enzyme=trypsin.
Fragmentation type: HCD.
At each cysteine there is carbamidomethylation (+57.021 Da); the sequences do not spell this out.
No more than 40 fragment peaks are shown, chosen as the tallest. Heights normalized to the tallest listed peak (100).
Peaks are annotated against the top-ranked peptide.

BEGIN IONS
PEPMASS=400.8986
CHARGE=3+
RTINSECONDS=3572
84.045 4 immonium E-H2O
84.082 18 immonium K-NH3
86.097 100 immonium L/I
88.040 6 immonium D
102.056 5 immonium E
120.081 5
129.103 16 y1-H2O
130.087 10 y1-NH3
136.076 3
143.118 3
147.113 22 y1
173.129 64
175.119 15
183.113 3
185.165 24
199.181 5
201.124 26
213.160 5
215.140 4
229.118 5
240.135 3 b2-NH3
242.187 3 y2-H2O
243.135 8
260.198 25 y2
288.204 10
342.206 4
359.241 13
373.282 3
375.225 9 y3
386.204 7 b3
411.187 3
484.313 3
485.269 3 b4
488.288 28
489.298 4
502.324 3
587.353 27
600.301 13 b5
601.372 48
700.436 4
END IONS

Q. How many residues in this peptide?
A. It contains 10 residues.

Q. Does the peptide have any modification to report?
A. No, none.

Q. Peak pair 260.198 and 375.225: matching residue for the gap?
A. The spacing of 115.027 matches aspartate (D), whose residue mass is 115.027.

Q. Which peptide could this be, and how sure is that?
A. KQEVDILDLK (very strong, 99%)

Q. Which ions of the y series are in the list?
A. y1, y2 and y3.

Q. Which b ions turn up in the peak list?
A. b3, b4 and b5.

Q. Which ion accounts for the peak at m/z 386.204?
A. The ion b3 gives the peak at m/z 386.204; it corresponds to the first 3 residues (KQE), charge 1+.